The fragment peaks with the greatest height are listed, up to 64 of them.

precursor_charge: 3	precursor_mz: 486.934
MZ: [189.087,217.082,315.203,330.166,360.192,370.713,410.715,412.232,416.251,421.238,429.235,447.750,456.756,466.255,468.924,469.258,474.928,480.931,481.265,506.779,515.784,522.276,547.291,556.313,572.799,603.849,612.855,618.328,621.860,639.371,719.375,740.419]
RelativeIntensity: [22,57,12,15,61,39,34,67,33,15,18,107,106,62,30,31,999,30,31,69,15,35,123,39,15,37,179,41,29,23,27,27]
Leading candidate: SEIVPLTTAMTPAK
Posterior probability: 99%
Also possible: n/a
Elemental formula: C64H111N15O21S
Theoretical neutral mass: 1457.7800 Da
Cleavages seen: 9 of 13
Measured neutral mass: 1457.780 Da
Stretches of unproven order: S1-E2, P5-L6, P12-K14
Fragment annotation:
y3 315.203
y4 416.251
y5 547.291
y6 618.328
y7 719.375
y7^2+ 360.192
y8^2+ 410.715
y10^2+ 515.784
y12^2+ 621.860
b2 217.082
b3 330.166
b4 429.235
b6 639.371
b7 740.419
y10-H2O^2+ 506.779
y11-H2O^2+ 556.313
y12-H2O^2+ 612.855
a2 189.087
prec-H2O^3+ 480.931
prec-H2O^3+ isotope 481.265

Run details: The sample analysed here came from Salmonella enterica subsp. enterica serovar Typhimurium str. LT2. Microcompartments cross-linked with DSSO (1 h, room temperature), quenched with DTT, S-Trap trypsin digestion; Orbitrap Fusion Lumos with ETD, MS2 or MS2-MS3 acquisition for cross-link identification. Sample details: strain: LT2; treatment: DSSO cross-linker. Enzyme: trypsin. The peptide ions were fragmented by CID; the mass spectrometer was Orbitrap Fusion Lumos.